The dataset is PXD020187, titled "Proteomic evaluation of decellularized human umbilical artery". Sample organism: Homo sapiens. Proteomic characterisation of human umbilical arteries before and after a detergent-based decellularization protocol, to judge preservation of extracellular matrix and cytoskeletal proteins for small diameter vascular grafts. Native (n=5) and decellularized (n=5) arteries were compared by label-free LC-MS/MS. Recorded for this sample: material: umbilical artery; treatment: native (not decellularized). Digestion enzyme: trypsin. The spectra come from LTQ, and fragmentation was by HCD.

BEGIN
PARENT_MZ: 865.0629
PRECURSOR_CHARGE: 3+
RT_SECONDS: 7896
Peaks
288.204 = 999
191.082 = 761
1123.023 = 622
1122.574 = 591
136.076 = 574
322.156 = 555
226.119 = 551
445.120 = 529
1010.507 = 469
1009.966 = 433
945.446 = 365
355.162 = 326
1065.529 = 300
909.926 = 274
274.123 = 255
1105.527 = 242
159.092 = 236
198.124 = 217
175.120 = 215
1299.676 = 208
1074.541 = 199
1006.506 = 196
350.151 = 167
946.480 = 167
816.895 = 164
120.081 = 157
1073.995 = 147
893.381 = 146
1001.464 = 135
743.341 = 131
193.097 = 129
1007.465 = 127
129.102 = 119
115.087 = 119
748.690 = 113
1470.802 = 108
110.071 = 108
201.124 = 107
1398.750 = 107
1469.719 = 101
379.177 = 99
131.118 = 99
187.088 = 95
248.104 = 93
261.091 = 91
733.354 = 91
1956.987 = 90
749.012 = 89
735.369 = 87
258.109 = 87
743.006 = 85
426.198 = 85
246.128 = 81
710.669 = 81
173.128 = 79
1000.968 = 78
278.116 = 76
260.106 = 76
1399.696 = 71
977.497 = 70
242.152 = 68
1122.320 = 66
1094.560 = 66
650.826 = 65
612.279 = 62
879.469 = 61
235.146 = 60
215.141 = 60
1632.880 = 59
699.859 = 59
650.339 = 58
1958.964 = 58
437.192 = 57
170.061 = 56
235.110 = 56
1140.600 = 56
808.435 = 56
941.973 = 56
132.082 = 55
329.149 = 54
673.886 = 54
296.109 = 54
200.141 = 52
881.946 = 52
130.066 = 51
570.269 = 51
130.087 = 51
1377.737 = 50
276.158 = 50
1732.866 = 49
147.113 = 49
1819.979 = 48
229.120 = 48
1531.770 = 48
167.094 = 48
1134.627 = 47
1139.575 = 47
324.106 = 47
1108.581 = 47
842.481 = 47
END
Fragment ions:
  110.07 Imm-H
  136.08 Imm-Y
  159.09 Imm-W
  175.12 y1
  258.11 internal EAG
  288.20 y2
  322.16 a2
  329.15 internal QEA
  350.15 b2
  355.16 internal PQE
  426.20 internal PQEA
  733.35 y6
  735.37 y12^2+
  816.90 y13^2+
  893.38 y7
  909.93 y15^2+
  945.45 y16^2+
  1000.97 y17-H2O^2+
  1001.46 y17-H2O^2+ M+1
  1009.97 y17^2+
  1074.00 y18^2+
  1105.53 y9
  1469.72 y12
Candidates, best first:
#1 YWPQEAGEYAVH[Carbamidomethyl]VLC[Carbamidomethyl]NSEDIR, leaning, 70%
#2 something unlisted, doubtful, 30%
Observed mass: 2592.167 Da